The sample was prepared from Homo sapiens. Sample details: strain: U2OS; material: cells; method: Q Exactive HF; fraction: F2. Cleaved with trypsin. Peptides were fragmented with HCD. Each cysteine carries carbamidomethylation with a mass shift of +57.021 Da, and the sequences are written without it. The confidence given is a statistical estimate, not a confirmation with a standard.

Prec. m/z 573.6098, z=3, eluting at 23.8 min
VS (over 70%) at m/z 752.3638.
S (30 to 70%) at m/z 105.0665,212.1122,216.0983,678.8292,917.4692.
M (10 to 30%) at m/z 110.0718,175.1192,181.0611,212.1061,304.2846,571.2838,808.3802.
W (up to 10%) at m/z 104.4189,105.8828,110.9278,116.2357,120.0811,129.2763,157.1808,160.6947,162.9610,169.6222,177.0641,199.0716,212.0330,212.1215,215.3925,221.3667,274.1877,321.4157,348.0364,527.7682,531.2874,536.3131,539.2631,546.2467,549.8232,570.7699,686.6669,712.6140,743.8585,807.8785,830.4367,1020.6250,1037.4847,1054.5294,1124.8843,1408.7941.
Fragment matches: 110.0718 -> imm(H), 120.0811 -> imm(F), 175.1192 -> y1, 199.0716 -> b2-NH3, 216.0983 -> b2, 274.1877 -> y2, 527.7682 -> y9 2+, 531.2874 -> y4, 571.2838 -> y10 2+, 678.8292 -> y13 2+, 752.3638 -> y14 2+, 807.8785 -> y15-NH3 2+, 808.3802 -> y15-NH3 2+ iso1, 830.4367 -> y7, 917.4692 -> y8, 1054.5294 -> y9
Matches: {"SQFGSASHSEAVQEVR": 0.99}
PTMs: none
Elemental formula: C71H111N23O27
Mass error: +3.3 ppm
Protein match: E3 ubiquitin-protein ligase RNF168 (RNF168, Q8IYW5)
Protein positions: 233-248
Species: Homo sapiens
Measured neutral mass: 1717.808 Da